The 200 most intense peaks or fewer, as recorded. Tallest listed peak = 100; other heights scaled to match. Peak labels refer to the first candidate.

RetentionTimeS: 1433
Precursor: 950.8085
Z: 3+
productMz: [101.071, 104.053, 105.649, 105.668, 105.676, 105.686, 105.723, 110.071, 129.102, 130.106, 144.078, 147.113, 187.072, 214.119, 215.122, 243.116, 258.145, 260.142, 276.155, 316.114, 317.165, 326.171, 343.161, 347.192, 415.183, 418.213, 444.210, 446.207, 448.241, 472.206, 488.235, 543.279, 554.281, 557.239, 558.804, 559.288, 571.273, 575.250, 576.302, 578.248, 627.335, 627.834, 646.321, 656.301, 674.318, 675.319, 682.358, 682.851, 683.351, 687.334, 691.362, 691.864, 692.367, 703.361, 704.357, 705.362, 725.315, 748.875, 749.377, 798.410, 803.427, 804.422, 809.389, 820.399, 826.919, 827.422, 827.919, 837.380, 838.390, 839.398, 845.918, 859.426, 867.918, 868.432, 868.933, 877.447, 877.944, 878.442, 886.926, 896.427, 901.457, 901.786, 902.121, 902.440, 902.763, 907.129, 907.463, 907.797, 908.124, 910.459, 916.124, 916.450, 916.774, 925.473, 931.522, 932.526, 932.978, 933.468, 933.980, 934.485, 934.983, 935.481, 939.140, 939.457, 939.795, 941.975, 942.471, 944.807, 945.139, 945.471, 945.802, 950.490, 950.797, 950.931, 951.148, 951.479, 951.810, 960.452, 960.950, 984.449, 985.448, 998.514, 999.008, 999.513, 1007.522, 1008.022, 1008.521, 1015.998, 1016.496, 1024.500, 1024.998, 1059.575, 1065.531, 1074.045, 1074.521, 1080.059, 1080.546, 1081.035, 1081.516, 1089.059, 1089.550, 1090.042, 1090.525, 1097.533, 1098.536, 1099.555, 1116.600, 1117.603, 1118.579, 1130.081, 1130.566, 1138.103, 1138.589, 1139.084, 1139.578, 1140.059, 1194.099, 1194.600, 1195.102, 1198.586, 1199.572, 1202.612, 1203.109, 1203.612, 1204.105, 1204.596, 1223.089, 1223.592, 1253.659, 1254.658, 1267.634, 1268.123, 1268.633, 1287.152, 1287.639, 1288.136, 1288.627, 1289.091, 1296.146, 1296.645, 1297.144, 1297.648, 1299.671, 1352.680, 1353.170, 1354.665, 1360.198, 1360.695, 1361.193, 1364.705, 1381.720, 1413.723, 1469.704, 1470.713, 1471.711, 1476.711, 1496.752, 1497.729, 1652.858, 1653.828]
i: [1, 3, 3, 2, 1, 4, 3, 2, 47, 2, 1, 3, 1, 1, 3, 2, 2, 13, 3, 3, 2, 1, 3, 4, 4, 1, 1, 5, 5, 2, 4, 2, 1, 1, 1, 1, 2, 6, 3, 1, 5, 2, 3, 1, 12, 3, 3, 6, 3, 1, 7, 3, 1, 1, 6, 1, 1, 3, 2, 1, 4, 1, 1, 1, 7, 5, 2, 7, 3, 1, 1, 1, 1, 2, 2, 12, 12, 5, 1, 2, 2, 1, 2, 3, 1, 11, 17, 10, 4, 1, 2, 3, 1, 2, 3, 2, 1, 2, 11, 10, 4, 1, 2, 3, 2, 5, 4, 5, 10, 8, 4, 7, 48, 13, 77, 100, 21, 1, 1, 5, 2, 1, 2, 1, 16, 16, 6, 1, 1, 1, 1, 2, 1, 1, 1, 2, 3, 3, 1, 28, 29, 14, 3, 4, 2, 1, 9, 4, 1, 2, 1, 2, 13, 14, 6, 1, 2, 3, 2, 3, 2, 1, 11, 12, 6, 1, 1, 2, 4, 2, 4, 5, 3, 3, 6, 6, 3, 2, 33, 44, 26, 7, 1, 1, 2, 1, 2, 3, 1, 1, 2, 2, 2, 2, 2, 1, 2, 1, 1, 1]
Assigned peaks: 147.113 -> y1 +K; 276.155 -> y2 +E; 347.192 -> y3 +A; 448.241 -> y4 +T; 576.302 -> y5 +Q; 704.357 -> y6 +Q; 803.427 -> y7 +V; 931.522 -> y8 +K; 1059.575 -> y9 +Q; 1116.600 -> y10 +G; 558.804 -> y10++; 1253.659 -> y11 +H; 627.335 -> y11++; 1381.720 -> y12 +Q; 691.362 -> y12++; 1496.752 -> y13 +D; 748.875 -> y13++; 798.410 -> y14++ +V; 826.919 -> y15++ +G; 877.447 -> y16++ +T; 933.980 -> y17++ +L; 1007.522 -> y18++ +F; 1089.059 -> y19++ +Y; 1138.589 -> y20++ +V; 1203.109 -> y21++ +E; 1267.634 -> y22++ +E; 1296.146 -> y23++ +G; 1360.198 -> y24++ +K; 907.129 -> y24+++; 260.142 -> b2 +MK; 317.165 -> b3 +G; 446.207 -> b4 +E; 575.250 -> b5 +E; 674.318 -> b6 +V; 837.380 -> b7 +Y; 984.449 -> b8 +F; 1097.533 -> b9 +L; 1198.586 -> b10 +T; 1354.665 -> b12 +GV; 1469.704 -> b13 +D; 867.918 -> b15++ +QH; 896.427 -> b16++ +G; 960.452 -> b17++ +Q; 1024.500 -> b18++ +K; 129.102 -> y1-H2O; 258.145 -> y2-H2O; 687.334 -> y6-NH3; 682.358 -> y12-H2O++; 682.851 -> y12-NH3++; 868.432 -> y16-H2O++; 925.473 -> y17-NH3++; 998.514 -> y18-H2O++; 1080.546 -> y19-NH3++; 1130.081 -> y20-NH3++; 1194.099 -> y21-H2O++; 1287.639 -> y23-NH3++; 243.116 -> b2-NH3; 557.239 -> b5-H2O; 418.213 -> a4; 646.321 -> a6; 809.389 -> a7; 944.807 -> precursor-H2O+++; 187.072 -> int(GE); 316.114 -> int(GEE); 343.161 -> int(VDQ); 415.183 -> int(GEEV); 444.210 -> int(KGEE); 101.071 -> imm(Q); 104.053 -> imm(M); 110.071 -> imm(H); 130.106 -> y1-H2O isotope; 627.834 -> y11++ isotope; 675.319 -> b6 isotope; 683.351 -> y12-NH3++ isotope; 691.864 -> y12++ isotope; 692.367 -> y12++ 2nd isotope; 705.362 -> y6 isotope; 749.377 -> y13++ isotope; 827.422 -> y15++ isotope; 827.919 -> y15++ 2nd isotope; 838.390 -> b7 isotope; 839.398 -> b7 2nd isotope; 868.933 -> y16-H2O++ isotope; 877.944 -> y16++ isotope; 878.442 -> y16++ 2nd isotope; 907.463 -> y24+++ isotope; 907.797 -> y24+++ 2nd isotope; 908.124 -> y24+++ 3rd isotope; 932.526 -> y8 isotope; 934.485 -> y17++ isotope; 934.983 -> y17++ 2nd isotope; 935.481 -> y17++ 3rd isotope; 945.139 -> precursor-H2O+++ isotope; 945.471 -> precursor-H2O+++ 2nd isotope; 945.802 -> precursor-H2O+++ 3rd isotope; 960.950 -> b17++ isotope; 985.448 -> b8 isotope; 999.008 -> y18-H2O++ isotope; 999.513 -> y18-H2O++ 2nd isotope; 1008.022 -> y18++ isotope; 1008.521 -> y18++ 2nd isotope; 1024.998 -> b18++ isotope; 1098.536 -> b9 isotope; 1117.603 -> y10 isotope; 1139.084 -> y20++ isotope; 1139.578 -> y20++ 2nd isotope; 1194.600 -> y21-H2O++ isotope; 1195.102 -> y21-H2O++ 2nd isotope; 1203.612 -> y21++ isotope; 1204.105 -> y21++ 2nd isotope; 1254.658 -> y11 isotope; 1288.136 -> y23-NH3++ isotope; 1288.627 -> y23-NH3++ 2nd isotope; 1296.645 -> y23++ isotope; 1297.144 -> y23++ 2nd isotope; 1297.648 -> y23++ 3rd isotope; 1360.695 -> y24++ isotope; 1361.193 -> y24++ 2nd isotope; 1470.713 -> b13 isotope; 1471.711 -> b13 2nd isotope
Shortlist:
1. MKGEEVYFLTGVDQHGQKVQQTAEK (99%)
Modified residues: none
Elemental formula: C124H196N34O41S
Theoretical neutral mass: 2849.4018 Da
Backbone bonds with an ion: 24 of 24
From protein: Methionine--tRNA ligase (Amuc_2103, B2UPN4)
Protein positions: 50-74
Organism: Akkermansia muciniphila
Observed mass: 2849.404 Da

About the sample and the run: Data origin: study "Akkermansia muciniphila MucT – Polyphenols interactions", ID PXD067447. Sample source (organism): Akkermansia muciniphila ATCC BAA-835. Recorded for this sample: strain: MucT (ATCC BAA-835); material: cells; medium: basal medium; treatment: vehicle control; time: 21 h. The peptides come from proteins digested with trypsin. These are HCD spectra acquired on Orbitrap Exploris 480.